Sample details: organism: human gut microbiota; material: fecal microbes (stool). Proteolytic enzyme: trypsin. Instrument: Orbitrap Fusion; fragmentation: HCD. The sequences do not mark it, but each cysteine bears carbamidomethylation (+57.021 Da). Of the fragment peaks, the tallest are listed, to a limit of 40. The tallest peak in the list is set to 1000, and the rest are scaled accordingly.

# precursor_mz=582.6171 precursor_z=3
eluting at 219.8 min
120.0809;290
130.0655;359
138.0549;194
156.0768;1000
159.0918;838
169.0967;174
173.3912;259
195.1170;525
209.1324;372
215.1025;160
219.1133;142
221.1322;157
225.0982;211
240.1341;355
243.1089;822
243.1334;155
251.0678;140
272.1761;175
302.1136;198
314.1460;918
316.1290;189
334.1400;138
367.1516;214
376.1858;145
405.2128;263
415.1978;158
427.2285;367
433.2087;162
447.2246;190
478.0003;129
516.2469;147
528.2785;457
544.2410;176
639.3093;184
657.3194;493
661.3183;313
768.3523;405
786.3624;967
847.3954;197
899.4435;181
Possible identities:
  VS(fo)AFIDWIEETIASH (75%)
  (fo)-VSAFIDWIEETIASH (5%)
  other (20%)
Observed mass: 1744.829 Da
Peak labels (best match):
m/z 156.0768: y1
m/z 243.1089: y2
m/z 314.1460: y3
m/z 427.2285: y4
m/z 528.2785: y5
m/z 657.3194: y6
m/z 786.3624: y7
m/z 899.4435: y8
m/z 215.1025: b2
m/z 433.2087: b4
m/z 661.3183: b6
m/z 847.3954: b7
m/z 225.0982: y2-H2O
m/z 639.3093: y6-H2O
m/z 768.3523: y7-H2O
m/z 415.1978: b4-H2O
m/z 405.2128: a4
m/z 219.1133: AF internal
m/z 243.1334: IE internal
m/z 302.1136: DW internal
m/z 316.1290: S(fo)AF-H2O internal
m/z 334.1400: S(fo)AF internal
m/z 376.1858: FID internal
m/z 447.2246: S(fo)AFI internal
m/z 544.2410: DWIE internal
m/z 120.0809: imm F
m/z 159.0918: imm W